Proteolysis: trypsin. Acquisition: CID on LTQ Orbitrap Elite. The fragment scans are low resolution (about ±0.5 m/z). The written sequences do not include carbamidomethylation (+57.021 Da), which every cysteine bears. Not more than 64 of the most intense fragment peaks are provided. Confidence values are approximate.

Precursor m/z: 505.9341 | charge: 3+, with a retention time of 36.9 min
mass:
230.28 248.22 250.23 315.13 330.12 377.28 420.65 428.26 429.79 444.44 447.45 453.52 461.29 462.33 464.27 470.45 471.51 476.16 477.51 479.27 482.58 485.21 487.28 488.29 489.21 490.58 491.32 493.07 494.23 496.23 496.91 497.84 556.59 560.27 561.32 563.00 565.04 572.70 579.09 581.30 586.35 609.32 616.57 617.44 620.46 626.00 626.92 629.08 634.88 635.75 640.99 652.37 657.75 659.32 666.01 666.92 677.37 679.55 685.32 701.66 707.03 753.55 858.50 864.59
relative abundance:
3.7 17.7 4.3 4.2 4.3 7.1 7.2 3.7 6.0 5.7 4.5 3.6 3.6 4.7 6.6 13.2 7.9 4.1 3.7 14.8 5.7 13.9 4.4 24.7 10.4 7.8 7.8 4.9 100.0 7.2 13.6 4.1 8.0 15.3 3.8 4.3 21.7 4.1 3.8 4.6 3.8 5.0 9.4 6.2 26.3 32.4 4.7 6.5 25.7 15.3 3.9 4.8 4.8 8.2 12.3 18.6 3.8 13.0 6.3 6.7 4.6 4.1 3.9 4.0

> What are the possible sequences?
{"GTTKPMFTFKETK": 0.99}

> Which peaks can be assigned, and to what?
626.00  b11-18^2
634.88  b11^2
488.29  y4-17
565.04  y9^2
248.22  y2
485.21  b5
679.55  y11^2
489.21  y4-17 13C
616.57  b6
629.08  y10^2
652.37  y5
753.55  y6
864.59  b8

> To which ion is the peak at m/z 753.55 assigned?
The annotation at m/z 753.55 is y6, which stands for the last 6 residues (TFKETK), charge 1+.

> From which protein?
Synaptopodin-2 (Synpo2, Q91YE8), residues 683 to 695.

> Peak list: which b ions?
b5, b6, b8 and b11.